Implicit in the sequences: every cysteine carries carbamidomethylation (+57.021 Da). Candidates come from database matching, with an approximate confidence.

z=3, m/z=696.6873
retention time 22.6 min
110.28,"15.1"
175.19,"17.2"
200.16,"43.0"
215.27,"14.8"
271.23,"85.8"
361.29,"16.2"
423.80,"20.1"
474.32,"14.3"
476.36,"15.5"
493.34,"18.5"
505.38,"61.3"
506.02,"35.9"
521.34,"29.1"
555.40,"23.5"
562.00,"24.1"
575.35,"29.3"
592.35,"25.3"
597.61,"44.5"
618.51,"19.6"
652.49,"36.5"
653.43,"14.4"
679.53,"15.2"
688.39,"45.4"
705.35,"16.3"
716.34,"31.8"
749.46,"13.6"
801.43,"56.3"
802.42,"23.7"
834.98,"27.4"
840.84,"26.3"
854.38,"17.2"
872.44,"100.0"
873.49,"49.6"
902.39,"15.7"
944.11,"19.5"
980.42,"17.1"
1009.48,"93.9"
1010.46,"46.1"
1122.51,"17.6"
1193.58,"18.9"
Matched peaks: 944.11 = y17^2; 175.19 = y1; 361.29 = y3; 902.39 = y8; 110.28 = immonium H; 474.32 = y4
Call: NSSTSLVHFNVAENNLVSR (prob. 90%)
Modified residues: none
Mass error: +0.2 ppm
Intensity explained: 8%
Bond coverage: 5 of 18
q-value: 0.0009
Observed mass: 2087.040 Da

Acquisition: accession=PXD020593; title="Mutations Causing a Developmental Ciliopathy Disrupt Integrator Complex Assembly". Organisms in this study: Drosophila melanogaster and Homo sapiens. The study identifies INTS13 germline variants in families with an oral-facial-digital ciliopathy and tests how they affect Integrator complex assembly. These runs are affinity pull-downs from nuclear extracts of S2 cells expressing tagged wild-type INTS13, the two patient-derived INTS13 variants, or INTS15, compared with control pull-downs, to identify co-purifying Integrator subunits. Conditions of this sample: strain: S2. The peptides come from proteins digested with trypsin. The data come from Orbitrap Fusion. Fragment tolerance: 0.5 m/z.